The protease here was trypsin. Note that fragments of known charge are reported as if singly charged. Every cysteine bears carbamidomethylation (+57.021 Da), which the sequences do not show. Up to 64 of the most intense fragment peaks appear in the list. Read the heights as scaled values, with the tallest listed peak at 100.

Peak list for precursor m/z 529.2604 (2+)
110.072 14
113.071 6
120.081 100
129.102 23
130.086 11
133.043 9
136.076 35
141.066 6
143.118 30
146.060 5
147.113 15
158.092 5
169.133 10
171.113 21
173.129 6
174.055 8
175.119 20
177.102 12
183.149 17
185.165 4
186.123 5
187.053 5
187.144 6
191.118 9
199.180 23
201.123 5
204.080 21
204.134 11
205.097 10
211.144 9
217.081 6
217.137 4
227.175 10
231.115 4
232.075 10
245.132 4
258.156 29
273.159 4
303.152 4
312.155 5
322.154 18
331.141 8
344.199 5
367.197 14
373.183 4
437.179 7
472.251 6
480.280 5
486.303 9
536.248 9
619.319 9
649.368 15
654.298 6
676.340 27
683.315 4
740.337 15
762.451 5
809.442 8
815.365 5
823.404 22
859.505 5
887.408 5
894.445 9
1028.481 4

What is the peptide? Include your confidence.
1. VAFGFVDM(+15.99)R - confident

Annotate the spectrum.
  120.08 F immonium
  143.12 a2
  158.09 y1-NH3
  171.11 b2
  175.12 y1
  258.16 y2-CH4SO
  322.15 y2
  373.18 y3-CH4SO
  437.18 y3
  472.25 y4-CH4SO
  536.25 y4
  619.32 y5-CH4SO
  676.34 y6-CH4SO
  683.32 y5
  740.34 y6
  823.40 y7-CH4SO
  887.41 y7
  894.45 y8-CH4SO